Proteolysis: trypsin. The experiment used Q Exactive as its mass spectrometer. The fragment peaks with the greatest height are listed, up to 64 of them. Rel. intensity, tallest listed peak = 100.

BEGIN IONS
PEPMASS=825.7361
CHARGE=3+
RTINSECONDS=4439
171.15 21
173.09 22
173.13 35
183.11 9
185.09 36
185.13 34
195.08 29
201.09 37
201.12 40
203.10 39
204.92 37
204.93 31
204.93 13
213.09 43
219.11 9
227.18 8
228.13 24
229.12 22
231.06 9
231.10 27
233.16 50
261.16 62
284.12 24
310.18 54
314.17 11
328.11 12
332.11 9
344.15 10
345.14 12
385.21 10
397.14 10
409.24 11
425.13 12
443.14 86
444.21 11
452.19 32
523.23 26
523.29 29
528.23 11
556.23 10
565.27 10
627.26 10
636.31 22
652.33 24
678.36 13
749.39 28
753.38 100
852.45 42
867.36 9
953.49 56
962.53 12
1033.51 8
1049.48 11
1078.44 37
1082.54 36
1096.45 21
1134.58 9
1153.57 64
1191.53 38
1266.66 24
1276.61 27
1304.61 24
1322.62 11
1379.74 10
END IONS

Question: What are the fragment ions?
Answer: 310.18 [y2], 409.24 [y3], 523.29 [y4], 652.33 [y5], 753.38 [y6], 852.45 [y7], 953.49 [y8], 1082.54 [y9], 1153.57 [y10], 1266.66 [y11], 1379.74 [y12], 231.10 [b2], 1096.45 [b10], 1322.62 [b12], 213.09 [b2-H2O], 328.11 [b3-H2O], 443.14 [b4-H2O], 556.23 [b5-H2O], 627.26 [b6-H2O], 1078.44 [b10-H2O], 1191.53 [b11-H2O], 1304.61 [b12-H2O], 203.10 [a2], 173.09 [internal-AE-CO], 173.13 [internal-TV-CO], 183.11 [internal-TV-H2O], 185.13 [internal-LA], 201.09 [internal-AE], 201.12 [internal-TV], 227.18 [internal-LI], 229.12 [internal-DL], 231.06 [internal-DD], 314.17 [internal-IAE], 332.11 [internal-TDD], 344.15 [internal-DDL], 345.14 [internal-TEN], 444.21 [internal-VTEN], 452.19 [internal-GQHE]

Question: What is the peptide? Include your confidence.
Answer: ETDDLAGQHELIAETVTENVYK
Assignment confidence: 0.99
Also possible: none found

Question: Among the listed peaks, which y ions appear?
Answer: y2, y3, y4, y5, y6, y7, y8, y9, y10, y11 and y12.